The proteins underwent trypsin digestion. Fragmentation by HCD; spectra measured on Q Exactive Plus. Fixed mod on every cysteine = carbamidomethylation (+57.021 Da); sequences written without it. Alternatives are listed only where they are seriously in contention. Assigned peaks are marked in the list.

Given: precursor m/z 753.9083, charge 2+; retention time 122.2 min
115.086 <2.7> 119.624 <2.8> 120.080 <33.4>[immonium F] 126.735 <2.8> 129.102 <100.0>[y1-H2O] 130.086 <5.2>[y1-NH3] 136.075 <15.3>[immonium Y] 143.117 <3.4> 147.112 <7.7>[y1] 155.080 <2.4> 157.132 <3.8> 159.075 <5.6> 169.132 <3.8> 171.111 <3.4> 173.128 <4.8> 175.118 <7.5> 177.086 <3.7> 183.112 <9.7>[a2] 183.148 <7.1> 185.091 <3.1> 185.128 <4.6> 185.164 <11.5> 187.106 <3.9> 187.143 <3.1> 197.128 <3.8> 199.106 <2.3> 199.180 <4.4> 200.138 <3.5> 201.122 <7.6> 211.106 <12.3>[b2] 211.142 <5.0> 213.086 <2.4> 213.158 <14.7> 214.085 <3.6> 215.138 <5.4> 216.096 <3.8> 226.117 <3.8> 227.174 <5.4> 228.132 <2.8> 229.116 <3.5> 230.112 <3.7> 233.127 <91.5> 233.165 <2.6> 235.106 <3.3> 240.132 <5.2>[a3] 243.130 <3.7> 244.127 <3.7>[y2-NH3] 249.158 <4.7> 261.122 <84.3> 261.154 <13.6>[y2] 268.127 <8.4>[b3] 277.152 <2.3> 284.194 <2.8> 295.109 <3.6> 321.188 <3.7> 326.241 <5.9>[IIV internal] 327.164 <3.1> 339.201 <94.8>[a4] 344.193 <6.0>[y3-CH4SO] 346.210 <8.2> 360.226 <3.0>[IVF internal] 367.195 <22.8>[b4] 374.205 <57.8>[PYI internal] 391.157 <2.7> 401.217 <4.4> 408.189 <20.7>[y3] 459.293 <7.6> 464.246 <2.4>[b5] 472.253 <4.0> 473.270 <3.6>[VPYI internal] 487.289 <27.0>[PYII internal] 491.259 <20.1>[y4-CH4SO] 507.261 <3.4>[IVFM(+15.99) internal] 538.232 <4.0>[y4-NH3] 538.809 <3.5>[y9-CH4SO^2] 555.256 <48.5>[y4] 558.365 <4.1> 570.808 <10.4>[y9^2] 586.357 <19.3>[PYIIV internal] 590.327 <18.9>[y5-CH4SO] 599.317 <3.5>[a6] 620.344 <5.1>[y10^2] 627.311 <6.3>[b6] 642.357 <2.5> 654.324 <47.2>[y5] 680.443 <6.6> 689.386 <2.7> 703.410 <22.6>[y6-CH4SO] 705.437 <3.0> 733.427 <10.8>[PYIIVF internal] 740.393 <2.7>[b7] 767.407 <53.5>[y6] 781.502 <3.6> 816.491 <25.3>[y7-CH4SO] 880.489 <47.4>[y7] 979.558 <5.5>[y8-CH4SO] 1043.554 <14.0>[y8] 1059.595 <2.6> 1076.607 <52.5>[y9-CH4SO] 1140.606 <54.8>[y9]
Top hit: (-17.03)-QVGVPYIIVFM(+15.99)NK 0.99
Chemical formula: C72H111N15O18S
Monoisotopic mass: 1505.7952 Da
Error: +4.5 ppm
Share of listed intensity explained: 69%
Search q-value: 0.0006
Order taken from the database: Q1-V2